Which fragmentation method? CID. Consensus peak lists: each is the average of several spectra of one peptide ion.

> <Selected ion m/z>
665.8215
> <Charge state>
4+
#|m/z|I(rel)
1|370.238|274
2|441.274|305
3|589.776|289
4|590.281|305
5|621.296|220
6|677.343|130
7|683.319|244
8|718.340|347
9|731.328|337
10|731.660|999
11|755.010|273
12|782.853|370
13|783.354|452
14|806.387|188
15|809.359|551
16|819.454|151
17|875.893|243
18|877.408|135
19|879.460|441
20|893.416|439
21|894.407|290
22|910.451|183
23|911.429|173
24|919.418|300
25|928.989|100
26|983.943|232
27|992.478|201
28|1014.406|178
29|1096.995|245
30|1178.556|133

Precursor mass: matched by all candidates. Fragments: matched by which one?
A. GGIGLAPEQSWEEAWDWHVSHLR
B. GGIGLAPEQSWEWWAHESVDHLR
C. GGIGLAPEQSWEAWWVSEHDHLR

C fits best.

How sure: very strong
Peak identities: 783.354 y12^2 isotope; 893.416 y7; 782.853 y12^2; 718.340 y11^2; 731.328 y17^3; 590.281 y9^2 isotope; 919.418 y14^2; 894.407 y7 isotope; 589.776 y9^2; 755.010 y18^3; 875.893 y13^2; 992.478 y8; 806.387 y6; 910.451 b10; 1178.556 y9; 677.343 y5